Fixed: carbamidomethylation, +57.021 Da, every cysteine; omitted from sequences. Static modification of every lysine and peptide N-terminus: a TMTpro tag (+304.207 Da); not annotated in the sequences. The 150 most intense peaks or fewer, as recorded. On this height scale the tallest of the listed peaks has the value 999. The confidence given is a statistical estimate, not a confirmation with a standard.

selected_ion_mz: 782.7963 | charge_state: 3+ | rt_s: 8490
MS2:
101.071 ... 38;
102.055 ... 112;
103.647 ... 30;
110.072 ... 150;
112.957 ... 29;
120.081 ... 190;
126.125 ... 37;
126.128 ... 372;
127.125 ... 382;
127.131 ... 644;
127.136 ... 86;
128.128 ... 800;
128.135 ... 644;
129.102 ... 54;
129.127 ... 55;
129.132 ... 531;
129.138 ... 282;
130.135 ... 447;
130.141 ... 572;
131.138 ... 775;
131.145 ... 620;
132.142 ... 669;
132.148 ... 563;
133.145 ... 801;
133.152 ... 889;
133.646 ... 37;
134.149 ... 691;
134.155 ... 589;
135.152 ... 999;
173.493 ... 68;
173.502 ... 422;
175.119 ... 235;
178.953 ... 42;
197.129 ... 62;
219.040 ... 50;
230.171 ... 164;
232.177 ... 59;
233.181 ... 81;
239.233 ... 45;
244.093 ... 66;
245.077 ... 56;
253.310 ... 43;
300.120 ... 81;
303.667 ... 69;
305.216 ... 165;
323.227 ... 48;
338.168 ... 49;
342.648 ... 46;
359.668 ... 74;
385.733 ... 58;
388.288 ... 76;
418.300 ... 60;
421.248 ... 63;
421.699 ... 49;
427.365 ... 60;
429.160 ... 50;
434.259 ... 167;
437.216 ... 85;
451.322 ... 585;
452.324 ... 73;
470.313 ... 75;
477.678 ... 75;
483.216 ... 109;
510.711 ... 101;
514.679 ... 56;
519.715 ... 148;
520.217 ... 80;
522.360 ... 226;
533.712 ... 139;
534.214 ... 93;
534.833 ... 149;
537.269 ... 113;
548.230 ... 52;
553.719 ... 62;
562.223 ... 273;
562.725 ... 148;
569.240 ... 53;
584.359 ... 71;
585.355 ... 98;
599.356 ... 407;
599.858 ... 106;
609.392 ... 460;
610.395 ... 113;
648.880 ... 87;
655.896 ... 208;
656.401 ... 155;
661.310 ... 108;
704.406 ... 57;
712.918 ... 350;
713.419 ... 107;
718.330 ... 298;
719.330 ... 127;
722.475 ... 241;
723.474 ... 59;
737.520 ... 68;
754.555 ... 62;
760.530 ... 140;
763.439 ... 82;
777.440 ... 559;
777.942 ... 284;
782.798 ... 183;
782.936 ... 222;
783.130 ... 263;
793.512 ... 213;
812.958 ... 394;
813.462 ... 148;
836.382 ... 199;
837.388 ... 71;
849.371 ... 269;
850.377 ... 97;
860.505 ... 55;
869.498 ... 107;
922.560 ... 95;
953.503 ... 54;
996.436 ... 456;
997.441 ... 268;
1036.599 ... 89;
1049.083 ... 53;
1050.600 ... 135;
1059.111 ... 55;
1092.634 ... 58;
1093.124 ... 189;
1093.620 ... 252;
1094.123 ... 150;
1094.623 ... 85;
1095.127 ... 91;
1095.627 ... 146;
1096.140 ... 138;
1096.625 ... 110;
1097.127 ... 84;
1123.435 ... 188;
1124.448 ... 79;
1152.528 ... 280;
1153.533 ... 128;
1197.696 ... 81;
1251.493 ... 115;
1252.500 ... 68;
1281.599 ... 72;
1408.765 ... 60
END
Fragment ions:
mz,ion
102.055,imm. E
126.125,tag reporter
126.128,tag reporter
127.125,tag reporter
127.131,tag reporter
127.136,tag reporter
128.128,tag reporter
128.135,tag reporter
129.127,tag reporter
129.132,tag reporter
129.138,tag reporter
130.135,tag reporter
130.141,tag reporter
131.138,tag reporter
131.145,tag reporter
132.142,tag reporter
132.148,tag reporter
133.145,tag reporter
133.152,tag reporter
134.149,tag reporter
134.155,tag reporter
135.152,tag reporter
305.216,intact tag
451.322,y1
452.324,y1 isotope
470.313,b3 2+
522.360,y2
534.833,b4 2+
599.356,b5 2+
599.858,b5 2+ isotope
609.392,y3
610.395,y3 isotope
655.896,b6 2+
656.401,b6 2+ isotope
704.406,b7-NH3 2+
712.918,b7 2+
713.419,b7 2+ isotope
722.475,y4
723.474,y4 isotope
737.520,b1
777.440,b8 2+
777.942,b8 2+ isotope
782.798,precursor 3+
783.130,precursor 3+ isotope
793.512,y5
812.958,b9 2+
813.462,b9 2+ isotope
869.498,b10 2+
922.560,y6
1036.599,y7
1197.696,b5
Likeliest peptide: KTTEELNEALSAK - near certain
Mods: only the fixed ones
Molecular formula: C84[13C]21H179N19[15N]6O33
Calculated monoisotopic mass: 2345.3624 Da
Mass error: +2.0 ppm

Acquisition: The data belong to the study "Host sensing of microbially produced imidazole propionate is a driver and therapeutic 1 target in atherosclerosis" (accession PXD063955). Species of origin: Mus musculus. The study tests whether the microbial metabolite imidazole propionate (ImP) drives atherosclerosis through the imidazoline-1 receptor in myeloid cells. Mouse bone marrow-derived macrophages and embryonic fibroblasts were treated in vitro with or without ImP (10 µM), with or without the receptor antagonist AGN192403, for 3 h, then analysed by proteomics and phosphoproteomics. Cells lysed in 2% SDS/TCEP buffer with protease and phosphatase inhibitors, boiled, clarified; protein digested and analysed by LC-MS/MS on an Orbitrap Fusion, likely isobaric-labelled multiplexes with peptide fractions. Enzyme: trypsin. Mass spectrometer Orbitrap Fusion, fragmentation HCD.